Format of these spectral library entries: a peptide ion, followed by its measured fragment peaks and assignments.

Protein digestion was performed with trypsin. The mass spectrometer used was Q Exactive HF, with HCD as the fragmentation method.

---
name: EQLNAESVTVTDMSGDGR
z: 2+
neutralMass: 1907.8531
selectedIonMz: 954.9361
mz_values: [102.055, 107.080, 129.066, 129.102, 147.076, 158.092, 175.119, 212.103, 215.293, 223.071, 224.831, 224.842, 228.135, 232.140, 239.106, 240.098, 241.082, 242.150, 258.108, 267.684, 288.119, 299.172, 301.297, 315.129, 325.186, 339.167, 353.182, 371.192, 383.193, 392.485, 404.188, 411.186, 422.202, 428.213, 447.827, 467.224, 468.210, 491.220, 511.252, 521.235, 538.261, 539.245, 556.272, 622.262, 667.306, 737.288, 838.336, 877.383, 937.404, 994.429, 1020.445, 1030.554, 1038.453, 1137.521, 1181.048, 1206.543, 1224.551, 1335.573, 1353.596, 1424.632, 1521.651, 1538.677, 1651.752, 1740.476]
intensity_values: [8, 3, 24, 4, 7, 7, 7, 6, 4, 5, 4, 6, 17, 51, 7, 36, 5, 4, 54, 3, 3, 8, 3, 7, 8, 5, 19, 9, 7, 3, 7, 4, 6, 6, 3, 13, 6, 12, 5, 5, 44, 4, 6, 39, 7, 21, 57, 4, 35, 5, 4, 20, 100, 33, 4, 7, 87, 8, 45, 27, 4, 28, 8, 4]
ann: ["a1", null, null, null, null, "y1-NH3", "y1", null, null, null, null, null, "LN internal", "y2", null, "b2-H2O", "b2-NH3", "QL internal", "b2", null, "AES internal", "LNA internal", null, "NAE internal", null, null, "b3-H2O", "b3", null, null, "y4", null, null, "LNAE internal", null, "b4-H2O", "b4-NH3", "y5", null, null, "b5-H2O", "b5-NH3", "b5", "y6", "b6-H2O", "y7", "y8", null, "y9", null, "y10-H2O", null, "y10", "y11", null, "y12-H2O", "y12", "y13-H2O", "y13", "y14", "y15-NH3", "y15", "y16", null]
Assignment confidence: almost certain, 99%